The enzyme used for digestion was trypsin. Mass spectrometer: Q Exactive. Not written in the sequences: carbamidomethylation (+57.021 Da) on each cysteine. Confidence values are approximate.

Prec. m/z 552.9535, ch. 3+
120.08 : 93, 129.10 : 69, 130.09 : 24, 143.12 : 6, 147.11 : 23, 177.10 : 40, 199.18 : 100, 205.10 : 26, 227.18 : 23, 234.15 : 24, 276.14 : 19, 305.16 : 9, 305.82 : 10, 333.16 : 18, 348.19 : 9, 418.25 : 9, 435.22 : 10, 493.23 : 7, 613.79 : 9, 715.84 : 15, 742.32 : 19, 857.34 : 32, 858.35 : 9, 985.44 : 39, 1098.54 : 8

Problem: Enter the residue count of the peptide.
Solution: 15 residues.

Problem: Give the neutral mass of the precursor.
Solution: Mass (neutral) 1655.839 Da, computed as (m/z − 1.00728) × 3.

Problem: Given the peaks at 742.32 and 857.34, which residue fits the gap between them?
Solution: The step is 115.02; aspartate (D) has residue mass 115.03 and matches it.

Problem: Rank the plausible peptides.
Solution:
1) ILGFAGIKDCFSNSK	99%

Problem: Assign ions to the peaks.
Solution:
imm F 120.08
y1-H2O 129.10
y1-NH3 130.09
y1 147.11
GF-CO internal 177.10
a2 199.18
GF internal 205.10
b2 227.18
y2 234.15
GFA internal 276.14
GFAG internal 333.16
y3 348.19
y4 435.22
y8^2 493.23
y11^2 613.79
y13^2 715.84
y6 742.32
y7 857.34
y8 985.44
y9 1098.54

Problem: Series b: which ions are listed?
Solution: b2.

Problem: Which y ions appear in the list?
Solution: y1, y2, y3, y4, y6, y7, y8, y9, y11 and y13.

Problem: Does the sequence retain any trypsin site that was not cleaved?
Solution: After K8; 1 in total.

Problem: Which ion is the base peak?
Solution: Assignment for m/z 199.18: a2, i.e. the first 2 residues (IL), charge 1+, minus CO.